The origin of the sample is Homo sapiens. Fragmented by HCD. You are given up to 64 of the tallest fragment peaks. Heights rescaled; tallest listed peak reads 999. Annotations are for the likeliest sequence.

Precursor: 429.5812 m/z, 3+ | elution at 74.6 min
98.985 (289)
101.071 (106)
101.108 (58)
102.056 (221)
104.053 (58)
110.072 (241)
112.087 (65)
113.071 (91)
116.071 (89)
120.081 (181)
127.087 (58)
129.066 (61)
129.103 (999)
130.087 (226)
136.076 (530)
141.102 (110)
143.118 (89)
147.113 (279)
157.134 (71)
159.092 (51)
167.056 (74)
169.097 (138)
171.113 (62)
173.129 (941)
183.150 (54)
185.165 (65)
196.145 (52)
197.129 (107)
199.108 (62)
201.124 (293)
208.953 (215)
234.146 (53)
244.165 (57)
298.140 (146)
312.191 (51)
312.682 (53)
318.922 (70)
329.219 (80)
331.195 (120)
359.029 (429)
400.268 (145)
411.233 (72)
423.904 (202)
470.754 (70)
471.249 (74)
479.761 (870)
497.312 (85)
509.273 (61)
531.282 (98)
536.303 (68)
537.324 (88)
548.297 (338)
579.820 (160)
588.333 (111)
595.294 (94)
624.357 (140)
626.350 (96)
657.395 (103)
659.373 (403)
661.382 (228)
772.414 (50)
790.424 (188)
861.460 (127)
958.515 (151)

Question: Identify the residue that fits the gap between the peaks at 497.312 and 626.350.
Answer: Gap 129.038: glutamate (E), residue mass 129.043.

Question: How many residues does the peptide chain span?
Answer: Its length is 11 residues.

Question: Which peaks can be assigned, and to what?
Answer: 147.11 (y(1)) | 548.30 (y(4)) | 661.38 (y(5)) | 331.20 (y(5)(2+)) | 790.42 (y(6)) | 861.46 (y(7)) | 958.52 (y(8)) | 479.76 (y(8)(2+)) | 536.30 (y(9)(2+)) | 579.82 (y(10)(2+)) | 329.22 (b(3)) | 497.31 (b(5)) | 626.35 (b(6)) | 129.10 (y(1)-H2O) | 130.09 (y(1)-NH3) | 772.41 (y(6)-H2O) | 470.75 (y(8)-H2O(2+)) | 471.25 (y(8)-NH3(2+)) | 199.11 (b(2)-NH3) | 312.19 (b(3)-NH3) | 101.11 (a(1)) | 423.90 (prec-NH3(3+)) | 298.14 (int. PAE) | 102.06 (E immonium) | 104.05 (M immonium) | 112.09 (R-NH3 immonium)

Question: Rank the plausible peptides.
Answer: KSLPAEINRMK
ID confidence: confident, 99%
Also possible: -

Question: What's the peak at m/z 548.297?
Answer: Peak at m/z 548.297, assigned y(4): the last 4 residues (NRMK), charge 1+.

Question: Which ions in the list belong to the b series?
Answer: b3, b5 and b6.